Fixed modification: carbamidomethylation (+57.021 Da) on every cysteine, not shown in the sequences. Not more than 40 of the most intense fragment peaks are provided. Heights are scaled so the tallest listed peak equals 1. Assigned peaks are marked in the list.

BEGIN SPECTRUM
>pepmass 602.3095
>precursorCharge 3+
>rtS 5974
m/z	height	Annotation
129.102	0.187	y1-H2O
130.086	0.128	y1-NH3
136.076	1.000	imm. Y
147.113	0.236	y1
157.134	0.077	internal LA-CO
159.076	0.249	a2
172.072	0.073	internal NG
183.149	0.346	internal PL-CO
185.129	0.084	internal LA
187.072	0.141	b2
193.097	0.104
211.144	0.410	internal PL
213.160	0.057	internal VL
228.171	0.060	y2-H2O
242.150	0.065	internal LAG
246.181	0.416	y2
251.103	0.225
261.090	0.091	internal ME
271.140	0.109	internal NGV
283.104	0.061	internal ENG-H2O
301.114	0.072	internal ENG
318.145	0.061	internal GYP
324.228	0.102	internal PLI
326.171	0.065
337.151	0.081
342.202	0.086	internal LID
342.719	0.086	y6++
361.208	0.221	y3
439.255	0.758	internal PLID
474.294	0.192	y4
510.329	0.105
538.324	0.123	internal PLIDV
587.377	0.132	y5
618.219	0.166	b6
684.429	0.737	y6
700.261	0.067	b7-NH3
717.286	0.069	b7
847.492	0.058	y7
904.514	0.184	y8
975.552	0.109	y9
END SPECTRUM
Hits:
  DAMENGVLAGYPLIDVK - 0.99
Modifications: none; Chemical formula: C80H129N19O26S; Monoisotopic mass: 1803.9077 Da; Mass error: -0.6 ppm; Explained intensity: 92%; Precursor neutral mass: 1803.907 Da

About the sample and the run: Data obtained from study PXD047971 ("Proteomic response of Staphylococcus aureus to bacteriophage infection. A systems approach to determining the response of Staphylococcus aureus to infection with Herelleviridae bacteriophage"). The biological material was derived from Staphylococcus aureus. Conditions of this sample: strain: SA191REV (sequence type 239); material: cells; medium: LB. Proteins were digested with trypsin. Mass spectrometer: Q Exactive HF.